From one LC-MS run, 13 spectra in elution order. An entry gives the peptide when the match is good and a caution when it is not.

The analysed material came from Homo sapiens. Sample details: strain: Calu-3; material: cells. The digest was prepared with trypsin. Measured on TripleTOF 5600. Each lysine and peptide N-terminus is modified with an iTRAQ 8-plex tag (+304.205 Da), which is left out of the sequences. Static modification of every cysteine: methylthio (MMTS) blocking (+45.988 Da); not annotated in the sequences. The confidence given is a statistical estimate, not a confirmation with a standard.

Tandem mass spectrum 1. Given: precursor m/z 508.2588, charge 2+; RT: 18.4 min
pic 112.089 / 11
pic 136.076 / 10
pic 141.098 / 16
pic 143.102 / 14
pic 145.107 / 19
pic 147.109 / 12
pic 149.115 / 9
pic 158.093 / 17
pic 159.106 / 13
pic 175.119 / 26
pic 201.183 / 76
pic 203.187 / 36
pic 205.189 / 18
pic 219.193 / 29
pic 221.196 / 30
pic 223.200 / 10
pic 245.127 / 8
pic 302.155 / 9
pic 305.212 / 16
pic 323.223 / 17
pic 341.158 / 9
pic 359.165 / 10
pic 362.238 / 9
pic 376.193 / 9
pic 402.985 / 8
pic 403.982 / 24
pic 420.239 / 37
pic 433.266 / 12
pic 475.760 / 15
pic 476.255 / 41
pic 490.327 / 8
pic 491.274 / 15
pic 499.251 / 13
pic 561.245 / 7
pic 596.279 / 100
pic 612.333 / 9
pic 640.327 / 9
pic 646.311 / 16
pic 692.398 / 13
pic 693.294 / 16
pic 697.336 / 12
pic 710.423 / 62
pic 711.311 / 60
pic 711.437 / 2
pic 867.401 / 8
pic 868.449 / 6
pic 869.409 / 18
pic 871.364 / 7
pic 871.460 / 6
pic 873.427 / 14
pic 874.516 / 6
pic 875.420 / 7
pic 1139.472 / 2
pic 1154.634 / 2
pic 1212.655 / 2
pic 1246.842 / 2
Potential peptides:
1) DGYGGSR	85%
2) none of these	15%
Modified residues: only the fixed ones
Precursor mass error: -0.7 ppm
Explained intensity: 27%
Bond coverage: 3 of 6
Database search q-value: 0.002
Observed mass: 1014.503 Da
Fragment annotation: 596.279 = y6 | 420.239 = b1 | 175.119 = y1 | 158.093 = y1-NH3 | 305.212 = intact tag | 499.251 = parent-H2O²⁺ | 359.165 = y4-NH3 | 136.076 = Imm-Y | 640.327 = b3 | 376.193 = y4 | 612.333 = a3 | 245.127 = y2-NH3

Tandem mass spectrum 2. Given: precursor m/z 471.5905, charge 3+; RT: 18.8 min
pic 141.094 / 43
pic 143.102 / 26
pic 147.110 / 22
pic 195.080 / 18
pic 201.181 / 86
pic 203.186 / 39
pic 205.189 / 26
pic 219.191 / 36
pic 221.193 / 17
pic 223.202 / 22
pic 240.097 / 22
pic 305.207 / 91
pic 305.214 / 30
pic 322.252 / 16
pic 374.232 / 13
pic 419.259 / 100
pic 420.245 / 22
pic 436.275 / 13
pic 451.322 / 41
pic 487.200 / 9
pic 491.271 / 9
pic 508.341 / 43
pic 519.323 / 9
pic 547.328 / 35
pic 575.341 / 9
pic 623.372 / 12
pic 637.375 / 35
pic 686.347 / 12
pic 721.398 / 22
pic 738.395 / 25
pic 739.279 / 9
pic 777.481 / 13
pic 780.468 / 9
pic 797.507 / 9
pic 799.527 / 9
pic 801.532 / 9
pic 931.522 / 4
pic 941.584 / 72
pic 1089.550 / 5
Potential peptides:
1) NQQDDGK	99%
Modified residues: only the fixed ones
Precursor mass error: -1.4 ppm
Explained intensity: 25%
Bond coverage: 5 of 6
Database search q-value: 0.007
Protein's organism: Homo sapiens
Observed mass: 1411.750 Da
Fragment annotation: 419.259 = b1 | 508.341 = y2 | 451.322 = y1 | 305.214 = intact tag | 738.395 = y4 | 623.372 = y3 | 519.323 = a2

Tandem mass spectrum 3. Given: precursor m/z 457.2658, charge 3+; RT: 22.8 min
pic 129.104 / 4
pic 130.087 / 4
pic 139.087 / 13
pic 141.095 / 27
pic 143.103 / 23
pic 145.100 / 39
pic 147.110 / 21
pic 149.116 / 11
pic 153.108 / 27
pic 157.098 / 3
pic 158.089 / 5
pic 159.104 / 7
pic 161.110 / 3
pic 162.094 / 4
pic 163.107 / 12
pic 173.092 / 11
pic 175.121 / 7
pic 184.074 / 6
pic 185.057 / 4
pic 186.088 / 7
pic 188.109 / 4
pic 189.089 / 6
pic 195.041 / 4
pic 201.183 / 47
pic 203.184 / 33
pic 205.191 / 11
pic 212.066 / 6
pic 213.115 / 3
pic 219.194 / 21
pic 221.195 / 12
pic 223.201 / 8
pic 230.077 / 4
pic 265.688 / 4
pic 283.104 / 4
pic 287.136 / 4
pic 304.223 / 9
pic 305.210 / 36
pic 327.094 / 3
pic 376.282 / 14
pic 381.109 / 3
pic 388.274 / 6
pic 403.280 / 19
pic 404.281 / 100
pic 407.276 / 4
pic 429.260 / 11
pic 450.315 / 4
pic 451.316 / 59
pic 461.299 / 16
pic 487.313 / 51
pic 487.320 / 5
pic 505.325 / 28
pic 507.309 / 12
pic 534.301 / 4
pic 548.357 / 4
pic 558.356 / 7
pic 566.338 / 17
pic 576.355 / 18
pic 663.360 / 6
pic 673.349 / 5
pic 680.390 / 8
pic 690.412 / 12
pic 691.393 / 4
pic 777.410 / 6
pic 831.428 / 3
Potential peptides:
1) VTANNDK	99%
Modified residues: only the fixed ones
Precursor mass error: -4.9 ppm
Explained intensity: 36%
Bond coverage: 6 of 6
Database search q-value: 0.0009
Protein's organism: Homo sapiens
Observed mass: 1368.776 Da
Fragment annotation: 404.281 = b1 | 451.316 = y1 | 305.210 = intact tag | 505.325 = b2 | 576.355 = b3 | 566.338 = y2 | 376.282 = a1 | 690.412 = b4 | 680.390 = y3 | 558.356 = b3-H2O | 777.410 = y4-NH3 | 663.360 = y3-NH3 | 487.320 = b2-H2O

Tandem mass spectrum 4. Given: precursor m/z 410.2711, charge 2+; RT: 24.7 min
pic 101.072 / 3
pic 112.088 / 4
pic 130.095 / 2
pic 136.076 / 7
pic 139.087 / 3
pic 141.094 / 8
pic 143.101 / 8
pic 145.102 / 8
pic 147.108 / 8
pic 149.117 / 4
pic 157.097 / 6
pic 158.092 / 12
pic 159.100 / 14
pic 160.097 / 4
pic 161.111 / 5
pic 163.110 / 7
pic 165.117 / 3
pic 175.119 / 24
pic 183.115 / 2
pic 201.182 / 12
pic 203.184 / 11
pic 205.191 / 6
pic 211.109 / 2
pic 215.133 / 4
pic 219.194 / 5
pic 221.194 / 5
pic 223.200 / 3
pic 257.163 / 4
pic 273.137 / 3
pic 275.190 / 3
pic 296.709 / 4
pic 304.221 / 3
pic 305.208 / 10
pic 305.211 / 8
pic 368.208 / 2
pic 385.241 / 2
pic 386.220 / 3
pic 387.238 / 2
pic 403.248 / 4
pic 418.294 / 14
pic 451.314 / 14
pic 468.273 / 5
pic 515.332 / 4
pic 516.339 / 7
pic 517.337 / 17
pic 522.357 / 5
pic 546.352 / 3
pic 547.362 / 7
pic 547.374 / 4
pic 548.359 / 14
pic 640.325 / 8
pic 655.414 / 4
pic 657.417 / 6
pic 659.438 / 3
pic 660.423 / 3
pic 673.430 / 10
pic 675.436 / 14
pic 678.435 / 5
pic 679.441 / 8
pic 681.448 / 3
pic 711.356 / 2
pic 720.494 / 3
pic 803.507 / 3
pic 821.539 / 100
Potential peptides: no peptide assigned
Observed mass: 818.528 Da

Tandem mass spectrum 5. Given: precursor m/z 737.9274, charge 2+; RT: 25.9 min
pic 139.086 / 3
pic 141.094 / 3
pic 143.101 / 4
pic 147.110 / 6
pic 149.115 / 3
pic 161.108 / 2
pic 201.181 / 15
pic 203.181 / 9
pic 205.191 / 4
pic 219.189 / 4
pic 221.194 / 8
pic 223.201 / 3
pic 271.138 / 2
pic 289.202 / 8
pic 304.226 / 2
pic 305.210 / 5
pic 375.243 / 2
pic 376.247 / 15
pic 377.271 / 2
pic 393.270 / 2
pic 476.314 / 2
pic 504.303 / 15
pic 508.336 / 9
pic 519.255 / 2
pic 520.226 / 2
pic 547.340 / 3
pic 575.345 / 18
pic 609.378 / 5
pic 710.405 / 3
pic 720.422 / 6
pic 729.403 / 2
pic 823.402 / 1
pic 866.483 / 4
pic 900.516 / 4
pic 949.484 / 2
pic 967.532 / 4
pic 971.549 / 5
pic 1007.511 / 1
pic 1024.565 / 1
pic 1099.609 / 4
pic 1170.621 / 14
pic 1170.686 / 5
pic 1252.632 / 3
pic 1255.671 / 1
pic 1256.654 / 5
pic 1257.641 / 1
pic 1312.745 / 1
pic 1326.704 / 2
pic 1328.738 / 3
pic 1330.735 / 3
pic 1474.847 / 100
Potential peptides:
1) AQAYQTGK	98%
Modified residues: only the fixed ones
Precursor mass error: +0.1 ppm
Explained intensity: 60%
Bond coverage: 5 of 7
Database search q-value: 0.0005
Observed mass: 1473.840 Da
Fragment annotation: 1474.847 = parent | 575.345 = b3 | 376.247 = b1 | 504.303 = b2 | 508.336 = y2 | 720.422 = y4-NH3 | 609.378 = y3 | 305.210 = intact tag | 971.549 = y6 | 866.483 = b5 | 900.516 = y5 | 967.532 = b6 | 1099.609 = y7 | 547.340 = a3 | 476.314 = a2 | 729.403 = parent-NH3²⁺ | 1007.511 = b7-NH3

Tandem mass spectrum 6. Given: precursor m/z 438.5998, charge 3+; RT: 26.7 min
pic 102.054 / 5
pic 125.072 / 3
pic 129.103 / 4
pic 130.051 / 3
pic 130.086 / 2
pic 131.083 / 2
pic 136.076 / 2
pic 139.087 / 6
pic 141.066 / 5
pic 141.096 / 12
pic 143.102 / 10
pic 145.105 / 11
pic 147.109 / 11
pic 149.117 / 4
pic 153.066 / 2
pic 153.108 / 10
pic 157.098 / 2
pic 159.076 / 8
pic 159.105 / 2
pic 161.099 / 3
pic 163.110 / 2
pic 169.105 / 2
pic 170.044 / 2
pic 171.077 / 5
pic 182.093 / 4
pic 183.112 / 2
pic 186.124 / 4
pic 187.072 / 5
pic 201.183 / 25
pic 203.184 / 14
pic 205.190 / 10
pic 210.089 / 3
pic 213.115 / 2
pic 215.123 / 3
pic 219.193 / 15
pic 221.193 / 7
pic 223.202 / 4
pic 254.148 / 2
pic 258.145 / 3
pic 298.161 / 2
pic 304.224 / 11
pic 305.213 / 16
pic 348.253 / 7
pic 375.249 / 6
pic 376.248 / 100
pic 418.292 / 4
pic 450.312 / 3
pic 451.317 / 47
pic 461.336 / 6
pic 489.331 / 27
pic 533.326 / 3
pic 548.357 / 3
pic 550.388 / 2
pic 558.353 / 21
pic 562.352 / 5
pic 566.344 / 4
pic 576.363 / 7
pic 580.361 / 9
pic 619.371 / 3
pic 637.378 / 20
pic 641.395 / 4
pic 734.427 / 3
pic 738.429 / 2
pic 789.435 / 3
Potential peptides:
1) ALSTGEK	99%
Modified residues: only the fixed ones
Precursor mass error: -2.8 ppm
Explained intensity: 55%
Bond coverage: 6 of 6
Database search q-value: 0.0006
Observed mass: 1312.778 Da
Fragment annotation: 376.248 = b1 | 451.317 = y1 | 489.331 = b2 | 558.353 = b3-H2O | 637.378 = y3 | 305.213 = intact tag | 580.361 = y2 | 159.076 = internal TG | 348.253 = a1 | 576.363 = b3 | 461.336 = a2 | 187.072 = internal GE | 562.352 = y2-H2O | 141.066 = internal TG-H2O | 102.054 = Imm-E | 734.427 = b5 | 619.371 = y3-H2O | 738.429 = y4

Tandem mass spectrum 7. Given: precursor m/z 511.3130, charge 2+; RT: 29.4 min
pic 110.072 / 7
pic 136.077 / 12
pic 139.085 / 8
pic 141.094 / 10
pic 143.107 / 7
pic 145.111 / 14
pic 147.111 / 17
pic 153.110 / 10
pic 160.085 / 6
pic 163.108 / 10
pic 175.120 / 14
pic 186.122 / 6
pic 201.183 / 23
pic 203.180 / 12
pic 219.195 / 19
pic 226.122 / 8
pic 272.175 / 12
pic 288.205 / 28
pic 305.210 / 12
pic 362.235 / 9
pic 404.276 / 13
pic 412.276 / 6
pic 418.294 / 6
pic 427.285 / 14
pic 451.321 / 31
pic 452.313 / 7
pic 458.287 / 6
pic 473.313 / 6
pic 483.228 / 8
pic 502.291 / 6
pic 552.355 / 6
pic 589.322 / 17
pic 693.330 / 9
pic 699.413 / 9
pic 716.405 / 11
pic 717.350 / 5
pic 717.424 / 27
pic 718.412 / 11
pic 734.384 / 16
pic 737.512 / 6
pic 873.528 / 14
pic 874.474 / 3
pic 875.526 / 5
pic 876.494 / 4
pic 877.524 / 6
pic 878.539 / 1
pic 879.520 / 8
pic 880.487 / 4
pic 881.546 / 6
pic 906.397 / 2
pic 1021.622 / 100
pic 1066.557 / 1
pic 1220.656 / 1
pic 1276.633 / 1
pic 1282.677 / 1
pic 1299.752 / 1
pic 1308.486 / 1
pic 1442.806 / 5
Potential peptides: unknown
Observed mass: 1020.611 Da

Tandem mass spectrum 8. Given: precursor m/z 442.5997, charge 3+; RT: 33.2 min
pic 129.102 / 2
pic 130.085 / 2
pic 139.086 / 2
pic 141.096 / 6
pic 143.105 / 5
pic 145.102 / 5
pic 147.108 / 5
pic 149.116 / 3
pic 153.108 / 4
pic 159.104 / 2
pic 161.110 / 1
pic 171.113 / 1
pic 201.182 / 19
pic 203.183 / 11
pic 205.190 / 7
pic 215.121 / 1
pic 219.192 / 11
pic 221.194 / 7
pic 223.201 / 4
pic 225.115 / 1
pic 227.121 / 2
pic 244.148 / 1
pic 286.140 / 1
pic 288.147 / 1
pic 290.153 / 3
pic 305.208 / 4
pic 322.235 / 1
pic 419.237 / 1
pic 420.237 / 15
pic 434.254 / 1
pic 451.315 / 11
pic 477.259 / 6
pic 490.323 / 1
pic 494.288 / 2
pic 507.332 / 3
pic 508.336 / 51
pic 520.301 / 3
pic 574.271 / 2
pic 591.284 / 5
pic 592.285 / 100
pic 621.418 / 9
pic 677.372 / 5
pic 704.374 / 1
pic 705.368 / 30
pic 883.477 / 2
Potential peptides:
1) DGDILGK	99%
Modified residues: only the fixed ones
Precursor mass error: -3.0 ppm
Explained intensity: 66%
Bond coverage: 6 of 6
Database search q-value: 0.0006
Observed mass: 1324.777 Da
Fragment annotation: 592.285 = b3 | 508.336 = y2 | 705.368 = b4 | 420.237 = b1 | 451.315 = y1 | 621.418 = y3 | 477.259 = b2 | 677.372 = a4 | 305.208 = intact tag | 574.271 = b3-H2O | 171.113 = internal LG | 286.140 = internal GDI | 490.323 = y2-H2O

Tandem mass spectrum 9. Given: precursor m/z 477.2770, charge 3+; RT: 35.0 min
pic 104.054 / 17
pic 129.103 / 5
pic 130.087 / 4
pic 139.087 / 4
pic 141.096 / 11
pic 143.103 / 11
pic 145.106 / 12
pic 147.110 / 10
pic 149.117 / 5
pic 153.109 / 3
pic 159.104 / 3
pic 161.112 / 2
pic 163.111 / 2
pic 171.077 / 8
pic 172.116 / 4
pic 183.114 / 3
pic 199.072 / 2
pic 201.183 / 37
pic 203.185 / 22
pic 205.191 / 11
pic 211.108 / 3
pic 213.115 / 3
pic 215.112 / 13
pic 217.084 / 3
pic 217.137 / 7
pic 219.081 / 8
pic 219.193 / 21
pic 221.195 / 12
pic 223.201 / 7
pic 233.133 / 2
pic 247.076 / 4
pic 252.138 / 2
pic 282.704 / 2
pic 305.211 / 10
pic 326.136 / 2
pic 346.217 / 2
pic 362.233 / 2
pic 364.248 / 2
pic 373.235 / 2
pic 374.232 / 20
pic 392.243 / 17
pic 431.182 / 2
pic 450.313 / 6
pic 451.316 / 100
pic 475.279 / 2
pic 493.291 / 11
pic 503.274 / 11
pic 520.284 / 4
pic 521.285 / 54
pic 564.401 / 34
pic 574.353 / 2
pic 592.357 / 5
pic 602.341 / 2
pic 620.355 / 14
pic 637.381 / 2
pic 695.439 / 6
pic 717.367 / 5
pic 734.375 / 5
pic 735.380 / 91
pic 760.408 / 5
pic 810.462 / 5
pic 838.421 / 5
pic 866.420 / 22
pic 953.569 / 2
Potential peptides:
1) SEVDMLK	99%
Modified residues: only the fixed ones
Precursor mass error: -1.1 ppm
Explained intensity: 60%
Bond coverage: 6 of 6
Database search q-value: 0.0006
Observed mass: 1428.809 Da
Fragment annotation: 451.316 = y1 | 735.380 = b4 | 521.285 = b2 | 564.401 = y2 | 866.420 = b5 | 392.243 = b1 | 104.054 = Imm-M | 620.355 = b3 | 503.274 = b2-H2O | 493.291 = a2 | 305.211 = intact tag | 219.081 = internal DM-CO | 695.439 = y3 | 717.367 = b4-H2O | 592.357 = a3 | 810.462 = y4 | 838.421 = a5 | 247.076 = internal DM | 282.704 = y2²⁺ | 364.248 = a1 | 602.341 = b3-H2O

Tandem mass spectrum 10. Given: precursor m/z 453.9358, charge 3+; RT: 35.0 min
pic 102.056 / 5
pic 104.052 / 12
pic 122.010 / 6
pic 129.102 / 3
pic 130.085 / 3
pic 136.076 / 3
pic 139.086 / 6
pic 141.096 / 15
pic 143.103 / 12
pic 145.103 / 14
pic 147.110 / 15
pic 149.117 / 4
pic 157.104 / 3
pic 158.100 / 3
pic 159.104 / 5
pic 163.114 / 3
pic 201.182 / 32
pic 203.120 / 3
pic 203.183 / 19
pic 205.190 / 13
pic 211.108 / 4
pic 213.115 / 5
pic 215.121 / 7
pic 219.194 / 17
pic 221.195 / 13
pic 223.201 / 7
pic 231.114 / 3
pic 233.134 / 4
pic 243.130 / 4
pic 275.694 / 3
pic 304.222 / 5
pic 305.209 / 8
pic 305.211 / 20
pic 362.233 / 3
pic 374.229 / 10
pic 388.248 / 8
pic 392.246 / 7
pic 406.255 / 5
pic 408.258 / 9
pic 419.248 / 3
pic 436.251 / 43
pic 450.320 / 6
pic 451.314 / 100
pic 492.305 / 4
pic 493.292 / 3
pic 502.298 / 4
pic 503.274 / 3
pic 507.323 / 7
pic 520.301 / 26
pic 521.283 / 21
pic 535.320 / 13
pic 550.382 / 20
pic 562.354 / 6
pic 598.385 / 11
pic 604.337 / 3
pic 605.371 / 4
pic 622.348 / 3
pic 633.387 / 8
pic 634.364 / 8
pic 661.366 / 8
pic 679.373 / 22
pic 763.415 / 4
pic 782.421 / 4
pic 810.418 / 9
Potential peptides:
1) MVSGMVK	99%
Modified residues: only the fixed ones
Precursor mass error: -1.4 ppm
Explained intensity: 42%
Bond coverage: 6 of 6
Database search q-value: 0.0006
Protein's organism: Homo sapiens
Observed mass: 1358.786 Da
Fragment annotation: 451.314 = y1 | 436.251 = b1 | 679.373 = b4 | 550.382 = y2 | 305.211 = intact tag | 535.320 = b2 | 104.052 = Imm-M | 810.418 = b5 | 408.258 = a1 | 661.366 = b4-H2O | 507.323 = a2 | 782.421 = a5 | 604.337 = b3-H2O | 275.694 = y2²⁺ | 622.348 = b3

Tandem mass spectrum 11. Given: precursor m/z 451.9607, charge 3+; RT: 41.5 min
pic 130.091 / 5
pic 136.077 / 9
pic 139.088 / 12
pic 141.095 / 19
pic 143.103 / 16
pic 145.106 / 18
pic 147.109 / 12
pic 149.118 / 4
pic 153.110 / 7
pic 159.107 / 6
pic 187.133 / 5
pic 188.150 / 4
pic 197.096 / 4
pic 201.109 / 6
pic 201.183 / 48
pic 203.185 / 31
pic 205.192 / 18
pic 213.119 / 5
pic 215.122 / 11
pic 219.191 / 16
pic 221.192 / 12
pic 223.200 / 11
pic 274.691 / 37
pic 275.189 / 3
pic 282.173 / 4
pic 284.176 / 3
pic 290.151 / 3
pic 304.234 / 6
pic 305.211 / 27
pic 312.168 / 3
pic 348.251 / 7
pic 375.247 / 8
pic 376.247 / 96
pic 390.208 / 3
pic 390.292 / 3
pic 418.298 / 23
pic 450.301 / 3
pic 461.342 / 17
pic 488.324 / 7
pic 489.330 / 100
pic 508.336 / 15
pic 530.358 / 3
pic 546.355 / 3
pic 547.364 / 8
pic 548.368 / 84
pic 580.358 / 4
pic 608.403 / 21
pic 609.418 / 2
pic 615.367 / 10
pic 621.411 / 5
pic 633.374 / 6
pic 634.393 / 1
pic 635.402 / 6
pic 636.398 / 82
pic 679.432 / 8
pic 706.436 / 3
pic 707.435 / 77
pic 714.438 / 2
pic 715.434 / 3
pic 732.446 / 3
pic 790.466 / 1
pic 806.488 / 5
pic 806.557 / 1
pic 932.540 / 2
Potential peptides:
1) ALFAVPK	85%
2) none of these	15%
Modified residues: only the fixed ones
Precursor mass error: -2.8 ppm
Explained intensity: 54%
Bond coverage: 5 of 6
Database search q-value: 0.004
Protein's organism: Homo sapiens
Observed mass: 1352.860 Da
Fragment annotation: 489.330 = b2 | 376.247 = b1 | 548.368 = y2 | 636.398 = b3 | 707.435 = b4 | 274.691 = y2²⁺ | 305.211 = intact tag | 608.403 = a3 | 348.251 = a1 | 530.358 = y2-H2O

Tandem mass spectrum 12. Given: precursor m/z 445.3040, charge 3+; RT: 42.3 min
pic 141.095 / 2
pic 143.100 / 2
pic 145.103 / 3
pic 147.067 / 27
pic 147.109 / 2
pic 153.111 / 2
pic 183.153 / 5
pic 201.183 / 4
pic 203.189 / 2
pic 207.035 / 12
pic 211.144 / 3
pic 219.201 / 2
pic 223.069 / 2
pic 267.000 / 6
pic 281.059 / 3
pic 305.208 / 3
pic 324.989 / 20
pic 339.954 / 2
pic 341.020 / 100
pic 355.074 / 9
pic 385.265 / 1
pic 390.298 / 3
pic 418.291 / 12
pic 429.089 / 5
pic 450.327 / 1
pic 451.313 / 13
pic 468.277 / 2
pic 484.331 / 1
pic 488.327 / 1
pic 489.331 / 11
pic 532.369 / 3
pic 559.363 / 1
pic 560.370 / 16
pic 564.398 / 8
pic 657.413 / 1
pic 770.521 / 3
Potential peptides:
1) LAAPLLK	99%
Modified residues: only the fixed ones
Precursor mass error: -3.9 ppm
Explained intensity: 24%
Bond coverage: 6 of 6
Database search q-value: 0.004
Protein's organism: Homo sapiens
Observed mass: 1332.890 Da
Fragment annotation: 560.370 = b3 | 451.313 = y1 | 418.291 = b1 | 489.331 = b2 | 564.398 = y2 | 305.208 = intact tag | 532.369 = a3 | 390.298 = a1 | 770.521 = b5 | 657.413 = b4

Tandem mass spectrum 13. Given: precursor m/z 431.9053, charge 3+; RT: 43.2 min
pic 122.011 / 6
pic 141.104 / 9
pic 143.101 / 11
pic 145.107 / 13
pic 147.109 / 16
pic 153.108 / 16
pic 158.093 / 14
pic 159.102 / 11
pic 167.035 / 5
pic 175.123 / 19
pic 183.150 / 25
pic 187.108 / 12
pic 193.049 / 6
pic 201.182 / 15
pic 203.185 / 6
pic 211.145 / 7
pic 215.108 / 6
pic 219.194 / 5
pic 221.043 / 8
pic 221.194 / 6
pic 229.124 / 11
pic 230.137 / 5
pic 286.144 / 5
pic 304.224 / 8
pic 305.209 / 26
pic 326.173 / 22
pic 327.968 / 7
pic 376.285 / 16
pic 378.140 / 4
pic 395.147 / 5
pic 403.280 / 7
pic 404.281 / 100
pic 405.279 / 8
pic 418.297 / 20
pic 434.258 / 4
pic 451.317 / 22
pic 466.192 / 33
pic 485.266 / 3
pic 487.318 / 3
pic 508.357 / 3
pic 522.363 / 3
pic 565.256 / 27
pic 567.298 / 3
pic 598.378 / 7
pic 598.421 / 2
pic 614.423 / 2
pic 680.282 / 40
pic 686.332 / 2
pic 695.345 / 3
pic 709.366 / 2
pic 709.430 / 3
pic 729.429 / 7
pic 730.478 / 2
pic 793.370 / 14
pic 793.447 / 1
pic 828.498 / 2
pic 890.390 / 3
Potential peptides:
1) VPLDVACAR	99%
Modified residues: only the fixed ones
Precursor mass error: +4.1 ppm
Explained intensity: 39%
Bond coverage: 6 of 8
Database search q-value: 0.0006
Protein's organism: Homo sapiens
Observed mass: 1292.694 Da
Fragment annotation: 404.281 = b1 | 680.282 = y6 | 466.192 = y4 | 565.256 = y5 | 376.285 = a1 | 158.093 = y1-NH3 | 793.370 = y7 | 395.147 = y3 | 614.423 = b3 | 828.498 = b5